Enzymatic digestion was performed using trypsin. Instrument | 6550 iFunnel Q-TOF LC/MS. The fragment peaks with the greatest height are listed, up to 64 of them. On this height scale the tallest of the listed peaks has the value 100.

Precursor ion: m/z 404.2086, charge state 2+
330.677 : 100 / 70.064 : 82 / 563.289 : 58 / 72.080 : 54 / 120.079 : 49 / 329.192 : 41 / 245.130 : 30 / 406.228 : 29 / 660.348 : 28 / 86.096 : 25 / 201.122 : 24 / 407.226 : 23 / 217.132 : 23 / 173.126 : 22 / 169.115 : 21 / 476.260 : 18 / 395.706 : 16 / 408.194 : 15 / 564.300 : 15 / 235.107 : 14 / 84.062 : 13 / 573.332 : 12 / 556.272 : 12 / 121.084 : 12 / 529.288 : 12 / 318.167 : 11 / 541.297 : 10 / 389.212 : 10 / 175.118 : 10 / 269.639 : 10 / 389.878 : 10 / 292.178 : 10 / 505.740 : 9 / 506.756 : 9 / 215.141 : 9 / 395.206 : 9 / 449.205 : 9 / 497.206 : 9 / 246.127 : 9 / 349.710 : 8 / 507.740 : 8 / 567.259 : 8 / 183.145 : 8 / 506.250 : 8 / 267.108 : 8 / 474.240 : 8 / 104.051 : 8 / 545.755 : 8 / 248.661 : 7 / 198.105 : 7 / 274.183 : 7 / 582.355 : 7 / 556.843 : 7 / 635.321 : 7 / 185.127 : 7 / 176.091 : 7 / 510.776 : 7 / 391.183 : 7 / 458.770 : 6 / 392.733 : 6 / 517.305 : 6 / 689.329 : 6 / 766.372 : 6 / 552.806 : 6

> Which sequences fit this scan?
FPSFPGR
Probability: 98%

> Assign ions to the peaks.
- imm. P, 70.064
- imm. F, 120.079
- imm. F 13C, 121.084
- y(1), 175.118
- a(2), 217.132
- int. SF, 235.107
- b(2), 245.130
- y(3), 329.192
- y(6)++, 330.677
- parent-H2O++, 395.206
- y(4), 476.260
- y(5), 563.289
- y(6), 660.348

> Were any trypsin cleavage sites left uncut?
No, none.